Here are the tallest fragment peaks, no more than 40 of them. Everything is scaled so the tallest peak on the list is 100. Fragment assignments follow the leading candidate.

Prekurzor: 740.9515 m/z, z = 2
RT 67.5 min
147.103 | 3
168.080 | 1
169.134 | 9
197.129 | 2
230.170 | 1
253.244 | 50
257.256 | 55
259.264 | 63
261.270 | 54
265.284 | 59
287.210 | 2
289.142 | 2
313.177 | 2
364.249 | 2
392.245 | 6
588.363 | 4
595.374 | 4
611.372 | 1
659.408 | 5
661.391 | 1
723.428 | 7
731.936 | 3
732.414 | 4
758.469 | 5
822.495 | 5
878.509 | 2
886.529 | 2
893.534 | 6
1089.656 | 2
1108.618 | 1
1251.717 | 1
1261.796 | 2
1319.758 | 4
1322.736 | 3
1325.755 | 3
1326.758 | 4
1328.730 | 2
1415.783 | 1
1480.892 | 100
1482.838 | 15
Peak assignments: 595.374 [y3]; 723.428 [y4]; 822.495 [y5]; 893.534 [y6]; 1089.656 [y8]; 392.245 [b1]; 588.363 [b3]; 659.408 [b4]; 758.469 [b5]; 886.529 [b6]; 364.249 [a1]; 731.936 [precursor-H2O^2]; 1480.892 [precursor]
Best hit: [TMTpro]-SPVAVQGSK[TMTpro]
Probability: 90%
Also possible: none in contention
Chemical formula: C53[13C]14H115N13[15N]4O19
Precursor mass error: -1.5 ppm
Intensity explained: 30%
Observed mass: 1479.888 Da
Stretches of unproven order: P2-V3, G7-K9

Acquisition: The sample originates from Cricetulus griseus. Experimental condition: run type: fraction series; strain: CHO-K1 GS; material: cells; extract: tryptic peptides, high pH reversed-phase fraction; fraction: fraction 3. Proteins were proteolysed with trypsin. MS/MS acquired on timsTOF Pro.